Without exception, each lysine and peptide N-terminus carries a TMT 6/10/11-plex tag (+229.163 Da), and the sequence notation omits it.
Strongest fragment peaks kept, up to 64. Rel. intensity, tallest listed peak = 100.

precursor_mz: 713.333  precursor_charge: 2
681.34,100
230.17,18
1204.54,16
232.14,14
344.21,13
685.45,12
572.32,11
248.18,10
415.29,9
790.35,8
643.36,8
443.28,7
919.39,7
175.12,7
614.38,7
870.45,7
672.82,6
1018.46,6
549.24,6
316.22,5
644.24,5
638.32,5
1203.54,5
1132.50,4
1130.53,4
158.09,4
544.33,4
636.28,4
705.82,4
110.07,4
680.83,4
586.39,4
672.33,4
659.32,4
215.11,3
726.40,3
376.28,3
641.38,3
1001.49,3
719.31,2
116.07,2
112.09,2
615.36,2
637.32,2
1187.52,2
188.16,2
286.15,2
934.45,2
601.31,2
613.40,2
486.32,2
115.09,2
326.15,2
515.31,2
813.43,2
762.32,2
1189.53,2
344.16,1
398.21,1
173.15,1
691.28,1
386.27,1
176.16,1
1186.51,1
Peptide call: NVEAM(+15.99)SGMEGR - 99%
Calculated monoisotopic mass: 1424.6591 Da; Explained intensity: 67%; Bonds covered: 9 of 10; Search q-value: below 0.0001; Protein: Troponin I, cardiac muscle (TNNI1, A0A9L0RAD5); Taxon: Equus caballus; Order taken from the database: M8-E9
Explained peaks: 681.34 is parent-CH4SO++; 230.17 is intact tag; 232.14 is y2; 344.21 is b1; 572.32 is b3; 415.29 is a2; 790.35 is y8-CH4SO; 643.36 is b4; 443.28 is b2; 919.39 is y9-CH4SO; 175.12 is y1; 870.45 is b7-CH4SO; 1018.46 is y10-CH4SO; 549.24 is y5; 316.22 is a1; 1130.53 is b9-CH4SO; 158.09 is y1-NH3; 544.33 is a3; 636.28 is y6; 215.11 is y2-NH3; 726.40 is b5-CH4SO; 1001.49 is b8-CH4SO; 719.31 is y7-CH4SO; 112.09 is R-NH3 immonium; 615.36 is a4; 934.45 is b7; 813.43 is b6-CH4SO; 344.16 is y3-NH3

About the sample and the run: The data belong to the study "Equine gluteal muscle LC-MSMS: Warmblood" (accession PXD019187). The sample was taken from Equus caballus. Proteolytic enzyme: trypsin. Note that the instrument was Q Exactive HF.